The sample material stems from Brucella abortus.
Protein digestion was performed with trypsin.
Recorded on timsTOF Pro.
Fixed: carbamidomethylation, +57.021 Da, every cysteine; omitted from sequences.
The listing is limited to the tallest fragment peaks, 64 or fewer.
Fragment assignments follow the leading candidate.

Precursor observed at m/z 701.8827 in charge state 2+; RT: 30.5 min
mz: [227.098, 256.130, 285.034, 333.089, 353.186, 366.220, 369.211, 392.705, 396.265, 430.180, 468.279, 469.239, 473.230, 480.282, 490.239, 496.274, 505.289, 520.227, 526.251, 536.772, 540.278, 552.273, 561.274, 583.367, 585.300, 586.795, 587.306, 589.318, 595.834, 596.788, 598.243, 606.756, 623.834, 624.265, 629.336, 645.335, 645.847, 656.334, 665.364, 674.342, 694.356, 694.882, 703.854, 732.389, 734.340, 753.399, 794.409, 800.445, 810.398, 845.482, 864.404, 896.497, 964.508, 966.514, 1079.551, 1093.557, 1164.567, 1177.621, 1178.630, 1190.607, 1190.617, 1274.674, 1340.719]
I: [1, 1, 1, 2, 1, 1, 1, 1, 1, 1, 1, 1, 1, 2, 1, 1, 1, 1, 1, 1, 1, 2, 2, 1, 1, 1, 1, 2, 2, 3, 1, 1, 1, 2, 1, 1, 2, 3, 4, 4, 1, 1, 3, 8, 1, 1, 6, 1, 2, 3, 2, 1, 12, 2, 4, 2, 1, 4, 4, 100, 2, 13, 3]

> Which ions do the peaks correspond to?
480.28 = y4 | 665.36 = y6 +GQ | 794.41 = y7 +E | 964.51 = y9 +GI | 1093.56 = y10 +E | 1190.61 = y11 +P | 645.34 = y12^2 +V | 496.27 = b5 | 586.80 = y11-18^2 | 468.28 = a5 | 526.25 = internal-PEGIE

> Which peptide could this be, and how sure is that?
LVPEGIEGQVAYK
Chance of being right: 99%

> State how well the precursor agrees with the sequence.
That is an error of +0.3 ppm, since the calculated m/z is 701.8825.

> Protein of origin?
Inosine-5'-monophosphate dehydrogenase (guaB, Q577G1), residues 421 to 433.

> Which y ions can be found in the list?
y4, y6, y7, y9, y10, y11 and y12.